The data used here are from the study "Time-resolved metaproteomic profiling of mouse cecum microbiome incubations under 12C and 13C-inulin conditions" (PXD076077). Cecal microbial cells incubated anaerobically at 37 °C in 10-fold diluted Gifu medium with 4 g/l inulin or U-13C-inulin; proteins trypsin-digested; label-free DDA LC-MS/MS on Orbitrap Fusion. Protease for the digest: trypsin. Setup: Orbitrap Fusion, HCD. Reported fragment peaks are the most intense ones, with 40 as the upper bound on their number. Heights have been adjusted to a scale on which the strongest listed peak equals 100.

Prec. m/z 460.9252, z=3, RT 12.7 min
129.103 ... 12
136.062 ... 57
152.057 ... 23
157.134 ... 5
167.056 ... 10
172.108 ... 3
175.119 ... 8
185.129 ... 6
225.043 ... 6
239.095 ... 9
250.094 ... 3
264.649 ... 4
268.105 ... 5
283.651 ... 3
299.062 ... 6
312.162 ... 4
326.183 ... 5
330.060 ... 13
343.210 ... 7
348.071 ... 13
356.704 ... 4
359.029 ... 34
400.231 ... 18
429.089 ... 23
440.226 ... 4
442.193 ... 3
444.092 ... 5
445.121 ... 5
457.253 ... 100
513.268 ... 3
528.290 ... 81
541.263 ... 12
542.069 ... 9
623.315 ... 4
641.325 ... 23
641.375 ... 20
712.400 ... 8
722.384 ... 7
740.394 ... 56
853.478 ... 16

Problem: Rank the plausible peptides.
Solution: PAKEGTGVIAGGPAR
Certainty: 99%

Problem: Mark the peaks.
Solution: y5 457.253 | y6 528.290 | b8 740.394 | b7 641.325 | y7 641.375 | y4 400.231 | b9 853.478 | a8 712.400 | y1 175.119 | b8-H2O 722.384 | y3 343.210 | internal IA 185.129 | internal IA-CO 157.134 | y3-NH3 326.183 | b7-H2O++ 312.162 | b7-H2O 623.315 | y6++ 264.649 | y5-NH3 440.226 | b6-H2O++ 283.651 | y3++ 172.108

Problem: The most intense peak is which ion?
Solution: m/z: 457.253 | Ion: y5 | Description: the last 5 residues (GGPAR), charge 1+

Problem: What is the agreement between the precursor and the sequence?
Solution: Error in ppm: +1.2 (calculated m/z 460.9246).

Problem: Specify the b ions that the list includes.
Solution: b7, b8 and b9.